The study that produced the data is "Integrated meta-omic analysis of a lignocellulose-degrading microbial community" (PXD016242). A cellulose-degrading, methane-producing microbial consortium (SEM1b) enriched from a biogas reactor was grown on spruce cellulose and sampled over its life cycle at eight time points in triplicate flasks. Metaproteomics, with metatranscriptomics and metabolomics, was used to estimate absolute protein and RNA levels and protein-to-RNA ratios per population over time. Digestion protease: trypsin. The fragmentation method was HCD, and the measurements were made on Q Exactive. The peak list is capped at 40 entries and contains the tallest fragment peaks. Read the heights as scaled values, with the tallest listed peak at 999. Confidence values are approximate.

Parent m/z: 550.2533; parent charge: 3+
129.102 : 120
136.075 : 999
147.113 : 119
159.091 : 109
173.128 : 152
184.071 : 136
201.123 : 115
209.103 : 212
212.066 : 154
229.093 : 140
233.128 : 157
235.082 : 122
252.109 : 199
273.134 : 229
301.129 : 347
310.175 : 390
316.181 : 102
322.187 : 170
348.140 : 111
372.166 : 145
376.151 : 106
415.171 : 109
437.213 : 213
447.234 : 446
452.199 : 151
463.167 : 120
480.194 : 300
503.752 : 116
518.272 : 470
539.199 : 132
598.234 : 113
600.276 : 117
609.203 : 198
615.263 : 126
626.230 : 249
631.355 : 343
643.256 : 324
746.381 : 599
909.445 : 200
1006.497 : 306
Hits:
  NNNHYPYDLAHYK (near certain)
Modified residues: none | Elemental formula: C75H101N21O22 | Monoisotopic mass: 1647.7430 Da | Precursor error: -3.0 ppm | Share of listed intensity explained: 84% | From protein: DUF1911 domain-containing protein (Cthe_2826, A3DJ96) | Protein positions: 234-246 | Protein's organism: Acetivibrio thermocellus
Annotation: 129.102 [y1-H2O], 136.075 [imm(Y)], 147.113 [y1], 209.103 [internal-AH], 212.066 [b2-NH3], 229.093 [b2], 252.109 [internal-NH], 273.134 [internal-HY-CO], 301.129 [internal-HY], 310.175 [y2], 316.181 [y5++], 322.187 [internal-LAH], 372.166 [internal-AHY], 376.151 [internal-PYD], 415.171 [internal-NHY], 437.213 [internal-DLAH], 447.234 [y3], 452.199 [a4], 463.167 [b4-NH3], 480.194 [b4], 503.752 [y8++], 518.272 [y4], 615.263 [a5], 626.230 [b5-NH3], 631.355 [y5], 643.256 [b5], 746.381 [y6], 909.445 [y7], 1006.497 [y8]